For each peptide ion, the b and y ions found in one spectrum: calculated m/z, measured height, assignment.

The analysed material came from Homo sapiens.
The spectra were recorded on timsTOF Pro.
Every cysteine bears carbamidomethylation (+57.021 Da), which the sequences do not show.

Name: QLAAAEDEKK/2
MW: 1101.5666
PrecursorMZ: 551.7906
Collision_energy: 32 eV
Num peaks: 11
275.208 77 y2
313.187 42 b3
384.224 52 b4
404.250 94 y3
519.277 58 y4
584.304 100 b6
648.320 66 y5
719.357 38 y6
790.394 52 y7
861.431 72 y8
974.515 51 y9

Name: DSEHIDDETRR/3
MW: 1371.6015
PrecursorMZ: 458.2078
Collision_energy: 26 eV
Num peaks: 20
216.638 26 y3^2+
281.159 29 y4^2+
332.109 54 b3
338.672 36 y5^2+
396.186 26 y6^2+
432.268 55 y3
452.728 79 y7^2+
469.168 80 b4
521.257 100 y8^2+
561.310 38 y4
582.252 12 b5
585.779 54 y9^2+
599.752 27 b10^2+
629.295 10 y10^2+
676.337 22 y5
697.279 6 b6
791.364 28 y6
812.306 30 b7
904.448 12 y7
941.348 30 b8

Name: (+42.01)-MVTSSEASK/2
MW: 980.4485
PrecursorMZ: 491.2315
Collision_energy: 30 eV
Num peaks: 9
234.145 33 y2
305.182 19 y3
434.225 38 y4
461.206 45 b4
521.257 28 y5
677.281 100 b6
709.336 7 y7
748.318 31 b7
835.350 6 b8

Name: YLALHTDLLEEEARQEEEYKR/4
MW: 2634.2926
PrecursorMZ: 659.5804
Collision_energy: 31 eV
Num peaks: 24
277.155 53 b2
348.192 9 b3
407.708 30 b7^2+
464.250 50 b8^2+
466.277 100 y3
569.286 31 y8^2+
595.320 22 y4
598.335 59 b5
604.805 25 y9^2+
669.326 44 y10^2+
699.382 20 b6
714.356 50 b12^2+
724.362 19 y5
733.847 50 y11^2+
798.368 48 y12^2+
814.409 26 b7
854.910 45 y13^2+
911.453 32 y14^2+
927.493 32 b8
968.966 26 y15^2+
1019.490 45 y16^2+
1020.997 34 b17^2+
1040.578 19 b9
1088.019 27 y17^2+

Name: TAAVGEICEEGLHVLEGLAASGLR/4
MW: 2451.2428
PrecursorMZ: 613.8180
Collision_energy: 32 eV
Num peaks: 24
244.129 46 b3
252.150 41 y5^2+
288.203 14 y2
343.198 21 b4
345.224 12 y3
432.257 51 y4
503.294 69 y5
529.262 26 b6
574.331 100 y6
611.849 14 y12^2+
642.346 23 b7
684.317 40 b13^2+
687.415 28 y7
733.851 25 b14^2+
744.436 20 y8
761.423 33 y15^2+
802.376 5 b8
825.944 55 y16^2+
873.479 31 y9
883.425 23 b17^2+
905.959 21 y17^2+
986.563 30 y10
1055.533 23 y20^2+
1085.631 34 y11